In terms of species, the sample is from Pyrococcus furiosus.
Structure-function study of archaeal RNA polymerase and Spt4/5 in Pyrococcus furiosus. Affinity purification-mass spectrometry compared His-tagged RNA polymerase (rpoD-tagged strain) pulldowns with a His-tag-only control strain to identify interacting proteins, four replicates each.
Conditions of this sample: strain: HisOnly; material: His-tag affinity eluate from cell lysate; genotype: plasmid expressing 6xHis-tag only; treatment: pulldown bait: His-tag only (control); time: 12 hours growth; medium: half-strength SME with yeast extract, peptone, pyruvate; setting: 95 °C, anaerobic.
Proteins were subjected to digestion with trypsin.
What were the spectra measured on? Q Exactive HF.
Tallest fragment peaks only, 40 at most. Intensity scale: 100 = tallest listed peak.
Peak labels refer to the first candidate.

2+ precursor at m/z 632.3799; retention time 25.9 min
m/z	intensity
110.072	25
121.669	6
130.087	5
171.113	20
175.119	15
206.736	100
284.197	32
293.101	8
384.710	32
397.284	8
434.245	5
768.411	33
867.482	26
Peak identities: 110.072 (imm H), 171.113 (b2), 175.119 (y1), 284.197 (b3), 384.710 (y8²⁺), 397.284 (b4), 434.245 (y9²⁺), 768.411 (y8), 867.482 (y9)
Interpretation: VAIIVHGGAGTIR
Estimated confidence: highly likely, 90%
Formula: C56H98N18O15
Precursor mass error: -0.5 ppm
Intensity explained: 62%
Residues whose order the peaks leave open: V1-A2, H6-I12